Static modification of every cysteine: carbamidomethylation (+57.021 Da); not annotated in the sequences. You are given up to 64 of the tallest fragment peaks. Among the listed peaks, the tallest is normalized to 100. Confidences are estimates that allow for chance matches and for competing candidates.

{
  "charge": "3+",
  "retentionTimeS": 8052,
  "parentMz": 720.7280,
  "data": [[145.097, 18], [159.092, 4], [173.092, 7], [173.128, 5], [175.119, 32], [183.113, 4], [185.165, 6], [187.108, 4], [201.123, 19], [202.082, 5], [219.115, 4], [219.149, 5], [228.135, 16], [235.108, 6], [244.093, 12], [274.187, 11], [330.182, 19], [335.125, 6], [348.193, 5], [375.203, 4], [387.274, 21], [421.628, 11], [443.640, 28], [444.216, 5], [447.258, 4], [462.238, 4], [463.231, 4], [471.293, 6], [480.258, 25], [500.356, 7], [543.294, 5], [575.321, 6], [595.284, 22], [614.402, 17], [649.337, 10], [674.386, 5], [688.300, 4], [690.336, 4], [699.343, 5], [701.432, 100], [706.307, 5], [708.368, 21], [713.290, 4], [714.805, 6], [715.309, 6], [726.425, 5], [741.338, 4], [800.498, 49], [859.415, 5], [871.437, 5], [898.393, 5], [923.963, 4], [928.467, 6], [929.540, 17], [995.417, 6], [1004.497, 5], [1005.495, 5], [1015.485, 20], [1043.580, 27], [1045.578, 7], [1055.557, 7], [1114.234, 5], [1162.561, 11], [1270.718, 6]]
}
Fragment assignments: 175.119 [y1], 274.187 [y2], 387.274 [y3], 500.356 [y4], 614.402 [y5], 701.432 [y6], 800.498 [y7], 929.540 [y8], 1043.580 [y9], 1270.718 [y12], 201.123 [b2], 348.193 [b3], 447.258 [b4], 575.321 [b5], 674.386 [b6], 1004.497 [b10], 183.113 [b2-H2O], 330.182 [b3-H2O], 173.128 [a2], 187.108 [VS internal], 202.082 [SN internal], 228.135 [VQ internal], 235.108 [SF internal], 244.093 [NE internal], 375.203 [FVQ internal], 462.238 [SFVQ internal], 1005.495 [b10+i]
ID: ISFVQVSEGGLNEVSNILVR
Probability correct: 99%
PTMs: none; Formula: C95H158N26O31; Calculated monoisotopic mass: 2159.1586 Da; Cleavage: one end was not made by the enzyme; Residues whose order the peaks leave open: I1-S2, S7-E8

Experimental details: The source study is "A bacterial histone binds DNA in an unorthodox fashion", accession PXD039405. Sample conditions: organism: Bdellovibrio bacteriovorus; material: cells; extract: whole cell extract; method: Q Exactive, HCD, 120 min gradient. Cleavage enzyme: trypsin. The peptide ions were fragmented by HCD.